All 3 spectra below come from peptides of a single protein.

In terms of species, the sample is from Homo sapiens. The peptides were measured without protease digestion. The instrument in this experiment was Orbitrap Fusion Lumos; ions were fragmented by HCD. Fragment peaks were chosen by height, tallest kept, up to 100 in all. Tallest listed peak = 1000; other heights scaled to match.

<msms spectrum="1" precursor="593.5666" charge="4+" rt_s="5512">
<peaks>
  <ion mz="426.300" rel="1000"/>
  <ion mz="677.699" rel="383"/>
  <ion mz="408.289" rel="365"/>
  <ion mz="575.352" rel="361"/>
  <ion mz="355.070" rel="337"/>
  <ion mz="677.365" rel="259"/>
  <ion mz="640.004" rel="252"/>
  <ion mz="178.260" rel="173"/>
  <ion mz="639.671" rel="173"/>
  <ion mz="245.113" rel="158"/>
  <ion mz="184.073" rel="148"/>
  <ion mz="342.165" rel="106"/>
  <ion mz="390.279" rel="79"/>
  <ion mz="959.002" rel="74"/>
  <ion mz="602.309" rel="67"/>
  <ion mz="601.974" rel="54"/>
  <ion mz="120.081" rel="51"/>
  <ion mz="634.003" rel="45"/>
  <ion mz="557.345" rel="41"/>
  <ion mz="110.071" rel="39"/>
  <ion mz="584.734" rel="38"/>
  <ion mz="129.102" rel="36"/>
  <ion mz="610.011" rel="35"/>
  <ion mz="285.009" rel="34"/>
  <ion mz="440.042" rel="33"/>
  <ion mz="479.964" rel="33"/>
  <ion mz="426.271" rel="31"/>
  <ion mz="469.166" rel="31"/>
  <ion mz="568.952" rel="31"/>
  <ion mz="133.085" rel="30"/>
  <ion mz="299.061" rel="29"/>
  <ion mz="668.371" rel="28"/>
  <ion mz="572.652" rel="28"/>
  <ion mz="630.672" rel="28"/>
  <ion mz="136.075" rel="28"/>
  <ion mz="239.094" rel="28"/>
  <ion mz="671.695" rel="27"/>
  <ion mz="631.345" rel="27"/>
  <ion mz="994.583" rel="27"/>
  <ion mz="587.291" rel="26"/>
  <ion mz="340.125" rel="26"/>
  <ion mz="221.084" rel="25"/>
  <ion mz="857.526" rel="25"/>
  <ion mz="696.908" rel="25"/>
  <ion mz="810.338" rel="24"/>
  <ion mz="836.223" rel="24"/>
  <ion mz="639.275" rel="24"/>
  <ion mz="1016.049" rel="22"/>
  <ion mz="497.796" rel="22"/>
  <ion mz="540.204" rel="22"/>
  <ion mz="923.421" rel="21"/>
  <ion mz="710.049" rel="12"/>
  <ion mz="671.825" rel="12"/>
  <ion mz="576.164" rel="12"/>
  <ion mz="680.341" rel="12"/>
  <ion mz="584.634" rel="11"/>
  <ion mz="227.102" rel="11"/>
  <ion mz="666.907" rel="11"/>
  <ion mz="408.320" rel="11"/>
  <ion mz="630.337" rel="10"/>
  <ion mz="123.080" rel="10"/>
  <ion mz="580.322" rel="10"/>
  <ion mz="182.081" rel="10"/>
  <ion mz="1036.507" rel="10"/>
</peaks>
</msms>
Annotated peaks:
677.699: b18^3+i
677.365: b18^3
640.004: b17^3+i
639.671: b17^3
245.113: y2
342.165: y3
959.002: b17^2
602.309: b16^3+i
601.974: b16^3
120.081: F immonium
110.071: H immonium
469.166: b4
568.952: b15^3
668.371: y11^2
587.291: b11^2
340.125: b3
810.338: b8
639.275: b6
540.204: b5
923.421: b9
227.102: y2-H2O
1036.507: b10
Proposed peptides:
#1 SDHEAVNGILHFIDRVLLPPE [99%]

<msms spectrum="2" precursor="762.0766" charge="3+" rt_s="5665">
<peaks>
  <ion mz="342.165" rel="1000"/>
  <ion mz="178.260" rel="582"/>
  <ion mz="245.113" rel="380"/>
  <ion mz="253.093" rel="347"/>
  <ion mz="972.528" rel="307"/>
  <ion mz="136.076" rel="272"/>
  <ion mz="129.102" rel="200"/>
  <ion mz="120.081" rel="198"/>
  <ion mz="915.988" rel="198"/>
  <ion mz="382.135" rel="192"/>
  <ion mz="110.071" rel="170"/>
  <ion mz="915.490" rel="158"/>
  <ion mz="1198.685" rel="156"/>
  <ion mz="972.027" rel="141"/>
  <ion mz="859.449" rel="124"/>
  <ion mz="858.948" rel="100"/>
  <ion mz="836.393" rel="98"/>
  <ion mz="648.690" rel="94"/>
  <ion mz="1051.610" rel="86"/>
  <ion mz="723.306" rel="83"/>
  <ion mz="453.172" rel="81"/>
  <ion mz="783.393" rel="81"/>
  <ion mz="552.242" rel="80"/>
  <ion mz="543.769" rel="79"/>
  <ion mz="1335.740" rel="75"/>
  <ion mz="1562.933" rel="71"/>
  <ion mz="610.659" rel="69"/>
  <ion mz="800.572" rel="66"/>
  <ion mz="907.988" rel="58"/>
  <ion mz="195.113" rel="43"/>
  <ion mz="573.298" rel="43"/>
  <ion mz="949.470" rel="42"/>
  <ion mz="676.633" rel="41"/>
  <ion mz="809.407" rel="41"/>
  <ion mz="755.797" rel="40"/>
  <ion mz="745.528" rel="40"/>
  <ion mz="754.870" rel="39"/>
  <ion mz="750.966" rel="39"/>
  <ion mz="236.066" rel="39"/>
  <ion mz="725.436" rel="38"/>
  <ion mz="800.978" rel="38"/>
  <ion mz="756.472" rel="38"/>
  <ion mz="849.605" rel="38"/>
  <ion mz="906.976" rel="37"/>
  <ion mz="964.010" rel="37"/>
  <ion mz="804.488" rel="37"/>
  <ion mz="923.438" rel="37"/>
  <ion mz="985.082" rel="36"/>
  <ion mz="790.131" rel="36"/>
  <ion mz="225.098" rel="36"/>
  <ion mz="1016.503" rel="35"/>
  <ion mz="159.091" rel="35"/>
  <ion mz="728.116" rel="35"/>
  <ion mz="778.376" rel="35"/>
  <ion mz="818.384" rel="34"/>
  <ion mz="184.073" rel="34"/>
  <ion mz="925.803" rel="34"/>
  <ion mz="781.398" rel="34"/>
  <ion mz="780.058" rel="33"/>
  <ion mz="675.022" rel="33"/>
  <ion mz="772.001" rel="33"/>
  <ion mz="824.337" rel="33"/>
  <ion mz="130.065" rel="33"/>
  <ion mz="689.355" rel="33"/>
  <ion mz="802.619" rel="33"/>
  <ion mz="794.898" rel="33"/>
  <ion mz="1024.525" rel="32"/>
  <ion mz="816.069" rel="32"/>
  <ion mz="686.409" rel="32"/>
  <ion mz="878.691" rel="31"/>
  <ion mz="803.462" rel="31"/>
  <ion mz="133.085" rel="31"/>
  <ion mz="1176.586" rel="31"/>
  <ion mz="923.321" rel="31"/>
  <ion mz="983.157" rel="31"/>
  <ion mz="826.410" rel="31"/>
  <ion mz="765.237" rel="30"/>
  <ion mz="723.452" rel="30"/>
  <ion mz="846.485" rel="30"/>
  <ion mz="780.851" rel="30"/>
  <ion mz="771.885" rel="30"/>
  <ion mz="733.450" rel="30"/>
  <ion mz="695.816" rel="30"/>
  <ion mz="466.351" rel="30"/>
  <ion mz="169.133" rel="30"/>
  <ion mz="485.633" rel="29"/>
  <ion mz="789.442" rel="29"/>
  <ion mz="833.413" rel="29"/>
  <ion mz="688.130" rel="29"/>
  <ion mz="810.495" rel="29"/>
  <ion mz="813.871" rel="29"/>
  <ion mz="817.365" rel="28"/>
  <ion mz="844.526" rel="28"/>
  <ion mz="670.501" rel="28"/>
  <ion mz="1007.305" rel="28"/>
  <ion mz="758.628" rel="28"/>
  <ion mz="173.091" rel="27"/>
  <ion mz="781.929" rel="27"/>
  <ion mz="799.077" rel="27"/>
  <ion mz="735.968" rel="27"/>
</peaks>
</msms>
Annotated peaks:
342.165: y3
245.113: y2
253.093: b2
972.528: b17^2+i
120.081: F immonium
915.988: b16^2+i
382.135: b3
110.071: H immonium
915.490: b16^2
1198.685: y10
972.027: b17^2
859.449: b15^2+i
858.948: b15^2
836.393: b8
1051.610: y9
723.306: b7
453.172: b4
552.242: b5
543.769: b10^2
1335.740: y11
195.113: int PP
949.470: b9
809.407: b14^2
906.976: b16-NH3^2
225.098: a2
818.384: b8-H2O
Proposed peptides:
#1 DHEAVNGILHFIDRVLLPPE [99%]

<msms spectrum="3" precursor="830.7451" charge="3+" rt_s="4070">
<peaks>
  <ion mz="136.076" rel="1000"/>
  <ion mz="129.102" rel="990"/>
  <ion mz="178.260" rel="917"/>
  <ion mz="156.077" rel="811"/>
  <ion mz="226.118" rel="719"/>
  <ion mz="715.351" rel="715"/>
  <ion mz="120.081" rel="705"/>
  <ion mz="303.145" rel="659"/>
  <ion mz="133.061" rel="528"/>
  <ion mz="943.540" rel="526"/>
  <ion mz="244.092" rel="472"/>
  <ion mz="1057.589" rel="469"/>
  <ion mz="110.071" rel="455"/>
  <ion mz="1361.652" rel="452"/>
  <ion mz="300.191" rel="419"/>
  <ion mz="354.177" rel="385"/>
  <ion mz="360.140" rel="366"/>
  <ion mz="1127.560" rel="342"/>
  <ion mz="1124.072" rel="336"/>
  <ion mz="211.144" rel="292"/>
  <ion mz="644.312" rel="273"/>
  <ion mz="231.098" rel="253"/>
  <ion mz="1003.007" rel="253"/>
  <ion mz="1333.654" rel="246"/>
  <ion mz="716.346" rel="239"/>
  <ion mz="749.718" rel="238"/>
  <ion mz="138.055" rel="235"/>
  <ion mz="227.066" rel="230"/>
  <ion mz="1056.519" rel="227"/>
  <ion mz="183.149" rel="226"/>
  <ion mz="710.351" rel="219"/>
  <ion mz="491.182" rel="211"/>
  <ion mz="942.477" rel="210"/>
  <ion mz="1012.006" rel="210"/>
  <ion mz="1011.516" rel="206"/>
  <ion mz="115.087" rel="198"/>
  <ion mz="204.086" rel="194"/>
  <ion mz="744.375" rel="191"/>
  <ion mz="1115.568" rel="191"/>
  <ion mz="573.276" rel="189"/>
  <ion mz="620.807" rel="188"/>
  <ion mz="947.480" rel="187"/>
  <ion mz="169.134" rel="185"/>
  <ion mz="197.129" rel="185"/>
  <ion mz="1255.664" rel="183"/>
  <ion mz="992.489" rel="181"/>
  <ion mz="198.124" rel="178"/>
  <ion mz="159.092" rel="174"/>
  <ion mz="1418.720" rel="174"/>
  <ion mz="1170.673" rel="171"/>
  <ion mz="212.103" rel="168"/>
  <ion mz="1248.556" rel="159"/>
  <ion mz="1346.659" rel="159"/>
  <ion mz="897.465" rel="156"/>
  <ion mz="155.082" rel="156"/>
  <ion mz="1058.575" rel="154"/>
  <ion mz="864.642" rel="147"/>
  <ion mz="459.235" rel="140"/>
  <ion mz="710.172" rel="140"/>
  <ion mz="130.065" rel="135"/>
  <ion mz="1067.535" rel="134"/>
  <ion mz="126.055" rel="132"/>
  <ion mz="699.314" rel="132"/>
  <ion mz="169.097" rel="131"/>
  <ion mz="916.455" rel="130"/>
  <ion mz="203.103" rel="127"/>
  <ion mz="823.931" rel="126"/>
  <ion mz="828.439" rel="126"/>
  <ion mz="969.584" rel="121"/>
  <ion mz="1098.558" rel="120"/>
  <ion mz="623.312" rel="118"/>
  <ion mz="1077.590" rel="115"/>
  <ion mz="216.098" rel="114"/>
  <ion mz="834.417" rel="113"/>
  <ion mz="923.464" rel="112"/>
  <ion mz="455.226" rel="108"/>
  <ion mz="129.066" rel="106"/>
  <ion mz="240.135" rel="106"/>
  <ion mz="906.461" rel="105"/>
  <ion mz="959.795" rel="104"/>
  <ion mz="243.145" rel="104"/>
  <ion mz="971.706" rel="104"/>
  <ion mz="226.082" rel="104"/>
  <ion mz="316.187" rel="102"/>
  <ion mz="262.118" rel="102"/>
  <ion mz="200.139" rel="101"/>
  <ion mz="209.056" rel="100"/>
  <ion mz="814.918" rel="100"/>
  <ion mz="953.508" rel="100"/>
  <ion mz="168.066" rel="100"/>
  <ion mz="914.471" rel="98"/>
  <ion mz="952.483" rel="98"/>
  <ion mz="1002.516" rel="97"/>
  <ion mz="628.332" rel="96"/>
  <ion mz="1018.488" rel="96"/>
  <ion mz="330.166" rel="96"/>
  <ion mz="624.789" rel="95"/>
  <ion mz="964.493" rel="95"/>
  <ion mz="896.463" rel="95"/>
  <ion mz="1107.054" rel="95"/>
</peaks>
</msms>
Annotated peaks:
136.076: Y immonium
156.077: y1
715.351: y7
120.081: F immonium
303.145: y2
244.092: b2
110.071: H immonium
354.177: int QPQ
1127.560: y11
1124.072: y20^2
644.312: y6
1003.007: y18-NH3^2
749.718: y20^3
227.066: b2-NH3
1056.519: y10
942.477: y9
1011.516: y18^2
1115.568: y20-NH3^2
573.276: y5
947.480: y17^2
1255.664: y12
1418.720: y13
459.235: y4
828.439: y8
216.098: a2
455.226: int PQQT
226.082: b2-H2O
814.918: y15-NH3^2
1002.516: y18-H2O^2
628.332: y12^2
Proposed peptides:
#1 DQPQQTFNIYKANNIAANGVFH [99%]

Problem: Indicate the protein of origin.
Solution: Stabilin-1 (STAB1, Q9NY15).